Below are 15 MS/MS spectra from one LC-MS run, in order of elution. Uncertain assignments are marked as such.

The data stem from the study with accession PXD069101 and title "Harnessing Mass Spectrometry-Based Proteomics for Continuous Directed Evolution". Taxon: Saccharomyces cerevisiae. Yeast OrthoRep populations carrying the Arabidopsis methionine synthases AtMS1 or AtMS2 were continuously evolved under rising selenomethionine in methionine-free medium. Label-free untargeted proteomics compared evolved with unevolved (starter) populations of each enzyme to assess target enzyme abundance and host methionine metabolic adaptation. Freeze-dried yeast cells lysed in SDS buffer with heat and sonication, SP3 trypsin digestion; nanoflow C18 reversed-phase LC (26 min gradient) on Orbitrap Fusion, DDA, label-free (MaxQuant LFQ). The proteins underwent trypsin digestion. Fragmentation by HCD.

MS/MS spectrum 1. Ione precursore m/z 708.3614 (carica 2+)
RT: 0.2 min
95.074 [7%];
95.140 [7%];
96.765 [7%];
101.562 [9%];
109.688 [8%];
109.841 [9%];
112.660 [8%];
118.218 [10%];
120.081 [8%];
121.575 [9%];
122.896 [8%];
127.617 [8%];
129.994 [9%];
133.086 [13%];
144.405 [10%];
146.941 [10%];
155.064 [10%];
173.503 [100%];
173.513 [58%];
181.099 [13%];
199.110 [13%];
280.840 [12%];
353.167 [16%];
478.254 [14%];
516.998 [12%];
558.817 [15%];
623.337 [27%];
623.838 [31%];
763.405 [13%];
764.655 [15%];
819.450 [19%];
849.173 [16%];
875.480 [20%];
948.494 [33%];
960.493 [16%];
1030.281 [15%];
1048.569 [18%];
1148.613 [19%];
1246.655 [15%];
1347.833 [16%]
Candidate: unassigned

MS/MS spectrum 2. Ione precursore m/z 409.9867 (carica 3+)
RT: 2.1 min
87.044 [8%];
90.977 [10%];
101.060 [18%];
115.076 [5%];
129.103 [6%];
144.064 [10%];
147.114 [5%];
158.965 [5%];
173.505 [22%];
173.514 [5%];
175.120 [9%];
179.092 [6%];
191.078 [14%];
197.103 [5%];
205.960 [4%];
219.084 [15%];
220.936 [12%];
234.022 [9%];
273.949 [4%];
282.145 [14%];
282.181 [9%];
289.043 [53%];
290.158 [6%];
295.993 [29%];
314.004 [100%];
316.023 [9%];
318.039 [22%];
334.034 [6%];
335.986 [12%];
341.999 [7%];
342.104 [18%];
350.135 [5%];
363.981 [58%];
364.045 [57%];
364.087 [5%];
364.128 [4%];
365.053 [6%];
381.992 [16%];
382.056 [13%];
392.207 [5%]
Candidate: unidentified

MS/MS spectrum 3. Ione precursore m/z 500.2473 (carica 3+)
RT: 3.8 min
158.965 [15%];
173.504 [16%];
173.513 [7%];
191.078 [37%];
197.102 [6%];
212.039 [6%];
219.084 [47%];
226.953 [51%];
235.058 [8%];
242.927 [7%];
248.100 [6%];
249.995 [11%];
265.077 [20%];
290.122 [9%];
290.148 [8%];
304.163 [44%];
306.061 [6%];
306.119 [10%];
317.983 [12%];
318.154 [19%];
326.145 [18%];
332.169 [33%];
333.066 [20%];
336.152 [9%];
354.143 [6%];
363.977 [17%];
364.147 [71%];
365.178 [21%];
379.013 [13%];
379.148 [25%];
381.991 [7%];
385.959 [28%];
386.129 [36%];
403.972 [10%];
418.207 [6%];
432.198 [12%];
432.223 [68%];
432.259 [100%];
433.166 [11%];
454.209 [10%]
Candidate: no confident match

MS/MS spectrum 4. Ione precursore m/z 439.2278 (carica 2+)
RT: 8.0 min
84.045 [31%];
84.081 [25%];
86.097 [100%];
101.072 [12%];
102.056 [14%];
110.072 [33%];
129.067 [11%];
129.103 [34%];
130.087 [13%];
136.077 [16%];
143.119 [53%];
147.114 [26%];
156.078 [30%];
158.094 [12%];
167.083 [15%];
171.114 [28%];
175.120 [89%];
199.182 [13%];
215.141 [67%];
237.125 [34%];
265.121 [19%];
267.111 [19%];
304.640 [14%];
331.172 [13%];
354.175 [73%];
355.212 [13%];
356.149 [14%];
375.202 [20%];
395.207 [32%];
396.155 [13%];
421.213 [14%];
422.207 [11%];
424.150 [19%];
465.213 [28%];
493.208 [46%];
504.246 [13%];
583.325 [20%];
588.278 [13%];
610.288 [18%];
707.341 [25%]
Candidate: not identified

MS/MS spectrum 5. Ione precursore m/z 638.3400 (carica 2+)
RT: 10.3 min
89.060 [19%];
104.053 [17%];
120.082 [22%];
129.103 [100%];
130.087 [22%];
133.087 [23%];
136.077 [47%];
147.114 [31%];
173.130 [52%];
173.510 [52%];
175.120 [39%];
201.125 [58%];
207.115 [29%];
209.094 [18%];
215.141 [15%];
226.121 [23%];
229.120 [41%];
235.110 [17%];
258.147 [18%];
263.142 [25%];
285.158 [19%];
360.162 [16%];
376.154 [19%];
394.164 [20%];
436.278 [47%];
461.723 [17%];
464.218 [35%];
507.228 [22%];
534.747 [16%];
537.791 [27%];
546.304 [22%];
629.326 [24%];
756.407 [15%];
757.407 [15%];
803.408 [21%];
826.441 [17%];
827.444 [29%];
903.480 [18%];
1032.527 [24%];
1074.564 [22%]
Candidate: no confident match

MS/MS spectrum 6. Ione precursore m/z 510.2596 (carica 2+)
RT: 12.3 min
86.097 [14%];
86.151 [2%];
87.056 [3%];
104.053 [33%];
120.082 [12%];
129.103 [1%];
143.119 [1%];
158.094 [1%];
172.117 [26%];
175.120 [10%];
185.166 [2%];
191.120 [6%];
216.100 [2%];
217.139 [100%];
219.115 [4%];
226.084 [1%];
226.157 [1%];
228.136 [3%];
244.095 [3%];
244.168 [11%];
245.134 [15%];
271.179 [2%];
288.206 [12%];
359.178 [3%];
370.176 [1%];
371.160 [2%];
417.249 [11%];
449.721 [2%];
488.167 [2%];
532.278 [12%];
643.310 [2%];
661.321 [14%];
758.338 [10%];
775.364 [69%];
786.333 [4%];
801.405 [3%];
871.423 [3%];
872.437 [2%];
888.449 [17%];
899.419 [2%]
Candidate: unassigned

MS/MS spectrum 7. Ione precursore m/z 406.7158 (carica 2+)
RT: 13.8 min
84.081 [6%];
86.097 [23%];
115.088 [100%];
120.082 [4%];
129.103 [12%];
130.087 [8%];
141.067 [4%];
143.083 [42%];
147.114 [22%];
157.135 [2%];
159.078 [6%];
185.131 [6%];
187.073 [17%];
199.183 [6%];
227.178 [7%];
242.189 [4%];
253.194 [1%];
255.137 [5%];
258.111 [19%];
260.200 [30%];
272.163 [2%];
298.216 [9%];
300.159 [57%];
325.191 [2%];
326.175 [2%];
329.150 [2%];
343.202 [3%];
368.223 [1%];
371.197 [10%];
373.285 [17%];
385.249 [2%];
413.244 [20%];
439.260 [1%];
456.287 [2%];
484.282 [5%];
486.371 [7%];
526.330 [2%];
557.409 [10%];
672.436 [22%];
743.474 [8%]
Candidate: unassigned

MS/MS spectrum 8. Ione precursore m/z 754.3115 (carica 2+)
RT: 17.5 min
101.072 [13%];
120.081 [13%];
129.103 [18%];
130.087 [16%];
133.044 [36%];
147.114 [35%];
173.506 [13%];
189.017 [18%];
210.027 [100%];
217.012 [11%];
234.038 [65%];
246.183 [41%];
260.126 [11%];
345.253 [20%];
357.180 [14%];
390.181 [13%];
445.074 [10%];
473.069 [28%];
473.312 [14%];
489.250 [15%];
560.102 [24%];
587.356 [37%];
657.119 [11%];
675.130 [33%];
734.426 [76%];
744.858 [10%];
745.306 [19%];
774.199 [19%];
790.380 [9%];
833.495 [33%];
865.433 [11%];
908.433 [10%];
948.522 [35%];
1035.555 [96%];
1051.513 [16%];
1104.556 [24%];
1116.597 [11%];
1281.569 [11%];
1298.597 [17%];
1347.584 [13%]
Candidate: unidentified

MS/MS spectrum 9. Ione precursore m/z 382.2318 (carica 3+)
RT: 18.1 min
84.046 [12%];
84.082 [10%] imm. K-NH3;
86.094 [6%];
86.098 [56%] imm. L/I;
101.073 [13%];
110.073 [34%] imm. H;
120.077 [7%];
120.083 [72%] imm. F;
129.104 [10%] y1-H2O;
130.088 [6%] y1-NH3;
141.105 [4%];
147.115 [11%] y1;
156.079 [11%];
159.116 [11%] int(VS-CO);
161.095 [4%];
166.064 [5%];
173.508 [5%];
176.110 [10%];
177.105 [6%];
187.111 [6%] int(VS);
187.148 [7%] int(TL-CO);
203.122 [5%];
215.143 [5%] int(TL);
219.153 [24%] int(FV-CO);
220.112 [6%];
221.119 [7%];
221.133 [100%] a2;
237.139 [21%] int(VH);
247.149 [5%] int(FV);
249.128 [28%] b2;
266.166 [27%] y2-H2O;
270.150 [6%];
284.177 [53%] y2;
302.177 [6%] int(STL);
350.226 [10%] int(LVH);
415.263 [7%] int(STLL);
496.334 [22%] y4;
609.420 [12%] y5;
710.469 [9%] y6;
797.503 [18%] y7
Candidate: TFVSTLLVHK, probability 99%
Share of listed intensity explained: 84%
Bond coverage: 7 of 9
Protein: Dethiobiotin synthetase (BIO4, P53630)
Protein's organism: Saccharomyces cerevisiae

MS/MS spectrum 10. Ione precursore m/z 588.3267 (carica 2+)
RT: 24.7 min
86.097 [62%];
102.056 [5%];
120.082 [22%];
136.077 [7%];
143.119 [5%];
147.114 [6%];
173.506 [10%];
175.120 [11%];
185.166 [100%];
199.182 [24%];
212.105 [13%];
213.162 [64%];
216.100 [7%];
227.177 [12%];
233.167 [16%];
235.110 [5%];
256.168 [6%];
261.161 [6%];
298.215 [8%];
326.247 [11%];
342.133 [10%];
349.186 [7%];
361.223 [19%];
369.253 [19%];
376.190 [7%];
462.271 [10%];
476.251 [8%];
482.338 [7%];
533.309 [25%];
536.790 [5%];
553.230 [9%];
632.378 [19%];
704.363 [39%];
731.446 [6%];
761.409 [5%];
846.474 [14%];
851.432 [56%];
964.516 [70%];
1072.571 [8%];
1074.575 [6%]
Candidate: none found

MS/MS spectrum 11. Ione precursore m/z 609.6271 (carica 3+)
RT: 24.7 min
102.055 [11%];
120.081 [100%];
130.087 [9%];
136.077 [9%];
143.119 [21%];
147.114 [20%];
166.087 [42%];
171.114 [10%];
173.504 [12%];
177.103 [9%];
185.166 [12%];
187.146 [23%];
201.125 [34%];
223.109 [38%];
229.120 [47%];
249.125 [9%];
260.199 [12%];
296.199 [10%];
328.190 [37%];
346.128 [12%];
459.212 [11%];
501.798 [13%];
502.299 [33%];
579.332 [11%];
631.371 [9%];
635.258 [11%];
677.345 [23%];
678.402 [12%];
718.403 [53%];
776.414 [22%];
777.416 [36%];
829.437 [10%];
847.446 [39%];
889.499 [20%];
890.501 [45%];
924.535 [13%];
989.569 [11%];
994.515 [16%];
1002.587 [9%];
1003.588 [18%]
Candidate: not identified

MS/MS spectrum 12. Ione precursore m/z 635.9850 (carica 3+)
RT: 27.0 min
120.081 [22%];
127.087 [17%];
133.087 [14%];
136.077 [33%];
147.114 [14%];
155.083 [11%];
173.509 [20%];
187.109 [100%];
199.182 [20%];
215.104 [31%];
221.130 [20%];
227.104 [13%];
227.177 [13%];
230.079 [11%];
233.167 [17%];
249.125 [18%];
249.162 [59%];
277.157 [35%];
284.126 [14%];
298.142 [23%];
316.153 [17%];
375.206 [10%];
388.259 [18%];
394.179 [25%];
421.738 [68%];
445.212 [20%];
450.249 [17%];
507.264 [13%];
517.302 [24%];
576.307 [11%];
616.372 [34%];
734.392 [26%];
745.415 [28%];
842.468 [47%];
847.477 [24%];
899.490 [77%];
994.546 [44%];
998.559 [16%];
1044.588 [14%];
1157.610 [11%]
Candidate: no reliable match

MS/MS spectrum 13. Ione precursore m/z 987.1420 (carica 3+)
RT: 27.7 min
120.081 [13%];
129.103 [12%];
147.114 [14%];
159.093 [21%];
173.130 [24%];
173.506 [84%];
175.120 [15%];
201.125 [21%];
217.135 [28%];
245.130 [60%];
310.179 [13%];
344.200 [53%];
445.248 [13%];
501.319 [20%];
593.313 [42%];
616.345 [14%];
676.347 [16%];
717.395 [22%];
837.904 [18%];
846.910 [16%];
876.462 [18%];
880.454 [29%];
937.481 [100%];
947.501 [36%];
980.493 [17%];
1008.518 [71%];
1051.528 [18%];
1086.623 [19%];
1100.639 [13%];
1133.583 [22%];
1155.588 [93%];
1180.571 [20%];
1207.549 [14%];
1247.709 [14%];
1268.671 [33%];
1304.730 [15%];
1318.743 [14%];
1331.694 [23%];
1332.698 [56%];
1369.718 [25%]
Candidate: none found

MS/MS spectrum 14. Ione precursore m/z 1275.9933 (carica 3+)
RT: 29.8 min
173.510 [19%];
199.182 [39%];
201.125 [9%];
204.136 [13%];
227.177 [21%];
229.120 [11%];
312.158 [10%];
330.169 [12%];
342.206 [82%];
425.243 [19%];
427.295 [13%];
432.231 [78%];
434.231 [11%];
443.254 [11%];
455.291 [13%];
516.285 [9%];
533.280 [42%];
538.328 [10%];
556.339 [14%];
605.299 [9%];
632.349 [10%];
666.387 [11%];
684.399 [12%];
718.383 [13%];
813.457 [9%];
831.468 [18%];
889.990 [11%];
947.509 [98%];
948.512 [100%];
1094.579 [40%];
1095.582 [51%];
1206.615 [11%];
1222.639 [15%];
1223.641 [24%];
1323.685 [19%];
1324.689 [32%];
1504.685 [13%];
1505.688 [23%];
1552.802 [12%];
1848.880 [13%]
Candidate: unknown

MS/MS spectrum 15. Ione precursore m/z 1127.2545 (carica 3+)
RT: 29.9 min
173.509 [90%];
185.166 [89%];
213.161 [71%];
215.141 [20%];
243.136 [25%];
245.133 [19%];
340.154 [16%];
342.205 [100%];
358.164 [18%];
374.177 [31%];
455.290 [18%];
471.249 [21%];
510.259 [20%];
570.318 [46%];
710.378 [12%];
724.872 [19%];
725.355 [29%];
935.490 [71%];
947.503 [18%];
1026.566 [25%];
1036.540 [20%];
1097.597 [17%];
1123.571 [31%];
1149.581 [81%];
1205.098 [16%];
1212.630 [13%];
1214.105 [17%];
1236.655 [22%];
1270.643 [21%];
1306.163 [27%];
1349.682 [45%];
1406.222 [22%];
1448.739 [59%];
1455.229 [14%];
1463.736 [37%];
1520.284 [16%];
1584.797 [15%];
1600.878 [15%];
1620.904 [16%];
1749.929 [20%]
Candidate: unassigned
A peptide near this m/z would explain some peaks: VIEIDLSAIEPHVNGPFTPDLSTPISQYAEK/3 at m/z 1127.59, with 213.16 (b2); 342.21 (b3); 455.29 (b4); 510.26 (y4); 570.32 (b5); 935.49 (y8); 1123.57 (y10); 1236.66 (y11)